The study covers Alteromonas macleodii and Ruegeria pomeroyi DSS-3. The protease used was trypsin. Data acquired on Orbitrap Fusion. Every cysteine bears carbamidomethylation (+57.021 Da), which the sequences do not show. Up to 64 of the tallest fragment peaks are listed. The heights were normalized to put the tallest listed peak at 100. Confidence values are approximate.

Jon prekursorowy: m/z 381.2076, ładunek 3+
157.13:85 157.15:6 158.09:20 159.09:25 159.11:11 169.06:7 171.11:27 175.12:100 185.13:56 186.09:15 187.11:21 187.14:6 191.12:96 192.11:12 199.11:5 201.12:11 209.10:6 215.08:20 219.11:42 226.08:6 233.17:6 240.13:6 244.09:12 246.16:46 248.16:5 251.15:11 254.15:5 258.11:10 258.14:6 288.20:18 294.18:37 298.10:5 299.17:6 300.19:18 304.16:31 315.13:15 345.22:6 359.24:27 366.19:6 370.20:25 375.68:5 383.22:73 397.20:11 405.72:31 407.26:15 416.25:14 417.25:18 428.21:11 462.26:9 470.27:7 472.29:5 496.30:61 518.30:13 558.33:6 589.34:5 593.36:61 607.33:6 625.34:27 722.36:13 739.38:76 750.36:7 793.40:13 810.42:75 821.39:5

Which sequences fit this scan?
1. FALANELHAR, probability 99%

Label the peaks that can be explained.
157.13: int. AL-CO, 158.09: y1-NH3, 175.12: y1, 185.13: int. AL, 186.09: int. AN, 191.12: a2, 192.11: y3(2+), 209.10: int. HA, 219.11: b2, 226.08: int. NE-H2O, 244.09: int. NE, 246.16: y2, 251.15: int. LH, 299.17: int. LAN, 315.13: int. ANE, 366.19: y3-NH3, 370.20: y6(2+), 383.22: y3, 397.20: y7-NH3(2+), 405.72: y7(2+), 428.21: int. LANE, 462.26: y8(2+), 496.30: y4, 607.33: y5-H2O, 625.34: y5, 722.36: y6-NH3, 739.38: y6, 793.40: y7-NH3, 810.42: y7

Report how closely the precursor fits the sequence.
A theoretical m/z of 381.2086 puts the error at -2.6 ppm.

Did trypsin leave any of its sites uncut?
Zero.

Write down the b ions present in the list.
b2.

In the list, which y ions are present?
y1, y2, y3, y4, y5, y6, y7 and y8.